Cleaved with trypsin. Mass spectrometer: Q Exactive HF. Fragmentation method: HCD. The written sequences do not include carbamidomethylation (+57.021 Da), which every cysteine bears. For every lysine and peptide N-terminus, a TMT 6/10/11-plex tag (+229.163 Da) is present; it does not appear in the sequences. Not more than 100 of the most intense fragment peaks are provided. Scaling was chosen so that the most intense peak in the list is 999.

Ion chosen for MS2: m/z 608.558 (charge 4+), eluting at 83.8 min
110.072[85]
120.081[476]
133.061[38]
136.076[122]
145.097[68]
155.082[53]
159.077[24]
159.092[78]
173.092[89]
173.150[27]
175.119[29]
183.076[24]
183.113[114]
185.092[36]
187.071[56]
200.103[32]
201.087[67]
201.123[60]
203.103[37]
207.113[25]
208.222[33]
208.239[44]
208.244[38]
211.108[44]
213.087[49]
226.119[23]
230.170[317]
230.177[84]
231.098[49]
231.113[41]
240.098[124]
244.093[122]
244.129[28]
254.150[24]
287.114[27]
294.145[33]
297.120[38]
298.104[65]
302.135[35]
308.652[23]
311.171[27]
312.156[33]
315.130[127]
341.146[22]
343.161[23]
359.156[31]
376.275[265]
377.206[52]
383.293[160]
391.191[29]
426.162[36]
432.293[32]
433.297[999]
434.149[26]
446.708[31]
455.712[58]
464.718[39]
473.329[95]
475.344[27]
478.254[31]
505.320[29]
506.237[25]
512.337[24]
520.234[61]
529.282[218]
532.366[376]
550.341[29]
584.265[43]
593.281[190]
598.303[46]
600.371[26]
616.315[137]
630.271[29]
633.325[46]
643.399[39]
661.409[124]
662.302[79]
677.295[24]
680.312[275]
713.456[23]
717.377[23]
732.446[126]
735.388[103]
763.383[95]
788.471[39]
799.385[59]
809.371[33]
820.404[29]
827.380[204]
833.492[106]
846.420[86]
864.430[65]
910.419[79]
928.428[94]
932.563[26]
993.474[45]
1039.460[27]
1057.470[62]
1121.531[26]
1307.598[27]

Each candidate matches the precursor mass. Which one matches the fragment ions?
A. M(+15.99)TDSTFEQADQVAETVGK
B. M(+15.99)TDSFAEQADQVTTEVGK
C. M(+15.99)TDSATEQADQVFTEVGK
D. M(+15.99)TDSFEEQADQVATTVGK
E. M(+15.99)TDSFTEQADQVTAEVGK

Answer: E
Match counts for b and y ions: 11 for A, 9 for B, 8 for C, 8 for D and 14 for E.

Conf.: 0.99
Assigned peaks:
376.275,y1
433.297,y2
532.366,y3
661.409,y4
732.446,y5
833.492,y6
932.563,y7
377.206,b1
478.254,b2
593.281,b3
680.312,b4
827.380,b5
928.428,b6
1057.470,b7
643.399,y4-H2O
529.282,b3-CH4SO
616.315,b4-CH4SO
662.302,b4-H2O
763.383,b5-CH4SO
809.371,b5-H2O
864.430,b6-CH4SO
910.419,b6-H2O
993.474,b7-CH4SO
1039.460,b7-H2O
1121.531,b8-CH4SO
1307.598,b10-CH4SO
799.385,a5
145.097,TA-CO internal
155.082,TA-H2O internal
159.077,AD-CO internal
173.092,TA internal
183.076,AE-H2O internal
183.113,VT-H2O internal
187.071,AD internal
200.103,QA internal
201.087,AE internal
201.123,VT internal
203.103,TE-CO internal
213.087,TE-H2O internal
231.098,TE internal
244.093,DQ internal
302.135,TAE internal
315.130,QAD internal
341.146,TEQ-H2O internal
343.161,DQV internal
359.156,TEQ internal
120.081,imm(F)
230.170,cleaved tag